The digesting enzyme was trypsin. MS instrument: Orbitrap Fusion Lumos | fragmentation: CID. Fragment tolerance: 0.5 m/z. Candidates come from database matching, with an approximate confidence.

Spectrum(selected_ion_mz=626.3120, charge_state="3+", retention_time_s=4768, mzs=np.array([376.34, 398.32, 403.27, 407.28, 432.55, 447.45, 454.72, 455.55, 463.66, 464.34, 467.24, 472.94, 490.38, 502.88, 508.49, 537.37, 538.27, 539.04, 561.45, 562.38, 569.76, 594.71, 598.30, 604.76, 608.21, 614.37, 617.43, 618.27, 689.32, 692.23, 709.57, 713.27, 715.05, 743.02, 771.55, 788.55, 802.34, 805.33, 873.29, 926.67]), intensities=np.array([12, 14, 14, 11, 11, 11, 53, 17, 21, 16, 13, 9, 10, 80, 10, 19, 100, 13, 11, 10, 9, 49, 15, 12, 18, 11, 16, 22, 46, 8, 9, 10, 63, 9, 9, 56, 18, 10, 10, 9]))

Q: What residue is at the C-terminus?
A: R, arginine.

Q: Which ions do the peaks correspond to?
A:
- 538.27: b8 2+
- 502.88: b7 2+
- 594.71: b9 2+
- 689.32: y6
- 618.27: y5
- 802.34: y7
- 805.33: b5
- 873.29: y8
- 472.94: y9 2+
- 692.23: b4

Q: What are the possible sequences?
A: [TMT6plex]-QC[Methylthio]ANLQAAIADAEQR - confident, 99%

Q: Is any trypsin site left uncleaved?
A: None.